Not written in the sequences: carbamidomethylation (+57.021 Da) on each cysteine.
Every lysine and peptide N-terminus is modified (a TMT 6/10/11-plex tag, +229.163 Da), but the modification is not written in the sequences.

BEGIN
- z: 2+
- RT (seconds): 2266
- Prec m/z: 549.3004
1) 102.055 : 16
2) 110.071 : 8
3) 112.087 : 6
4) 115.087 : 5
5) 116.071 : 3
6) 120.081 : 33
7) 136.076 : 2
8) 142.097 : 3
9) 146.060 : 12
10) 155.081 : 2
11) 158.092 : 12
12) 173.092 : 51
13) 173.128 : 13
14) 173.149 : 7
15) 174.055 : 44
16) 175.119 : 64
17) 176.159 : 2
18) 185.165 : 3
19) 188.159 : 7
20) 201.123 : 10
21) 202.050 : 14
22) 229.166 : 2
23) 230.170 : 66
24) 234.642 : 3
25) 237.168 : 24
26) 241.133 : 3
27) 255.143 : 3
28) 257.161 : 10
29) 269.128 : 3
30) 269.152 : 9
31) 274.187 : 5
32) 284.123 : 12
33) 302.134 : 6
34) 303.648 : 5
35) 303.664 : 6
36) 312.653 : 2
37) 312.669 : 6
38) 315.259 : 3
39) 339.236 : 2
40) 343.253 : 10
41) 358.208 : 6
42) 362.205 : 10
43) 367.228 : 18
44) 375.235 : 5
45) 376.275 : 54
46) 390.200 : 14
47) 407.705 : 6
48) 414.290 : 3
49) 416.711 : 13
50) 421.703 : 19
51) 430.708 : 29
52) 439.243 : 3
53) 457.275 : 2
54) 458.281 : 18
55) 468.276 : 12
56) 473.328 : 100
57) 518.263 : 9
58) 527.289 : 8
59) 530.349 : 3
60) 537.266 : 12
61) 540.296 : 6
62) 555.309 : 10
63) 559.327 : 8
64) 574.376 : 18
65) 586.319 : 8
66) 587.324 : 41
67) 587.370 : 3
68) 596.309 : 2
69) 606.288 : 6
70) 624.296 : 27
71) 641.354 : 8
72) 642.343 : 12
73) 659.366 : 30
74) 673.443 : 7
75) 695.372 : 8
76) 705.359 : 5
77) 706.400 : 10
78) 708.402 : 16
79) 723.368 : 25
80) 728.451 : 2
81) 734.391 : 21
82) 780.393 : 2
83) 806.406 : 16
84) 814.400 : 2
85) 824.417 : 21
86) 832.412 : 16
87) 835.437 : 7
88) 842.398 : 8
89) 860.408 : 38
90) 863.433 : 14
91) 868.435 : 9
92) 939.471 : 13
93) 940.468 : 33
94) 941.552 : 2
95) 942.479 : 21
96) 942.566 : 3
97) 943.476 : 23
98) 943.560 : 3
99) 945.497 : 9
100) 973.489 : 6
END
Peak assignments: 112.087 is immonium R-NH3, 120.081 is immonium F, 158.092 is y1-NH3, 175.119 is y1, 230.170 is tag ion, 257.161 is y2-NH3, 274.187 is y2, 358.208 is y3-NH3, 362.205 is a1, 375.235 is y3, 390.200 is b1, 457.275 is y4-NH3, 537.266 is b2, 540.296 is parent-H2O++, 596.309 is a3, 606.288 is b3-H2O, 624.296 is b3, 695.372 is a4, 705.359 is b4-H2O, 708.402 is y6, 723.368 is b4, 806.406 is b5-H2O, 824.417 is b5
Hits:
* CFSVTVR (99%)
Mods: only the fixed ones; Chemical formula: C45[13C]4H81N12[15N]O13S; Monoisotopic mass: 1096.5902 Da; Mass error: -3.6 ppm; Protein's organism: Rattus norvegicus; Residues the ladder does not order: none

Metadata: Taxon: Rattus norvegicus. The protein sample was treated with trypsin for digestion. Acquisition details: instrument Q Exactive, fragmentation HCD.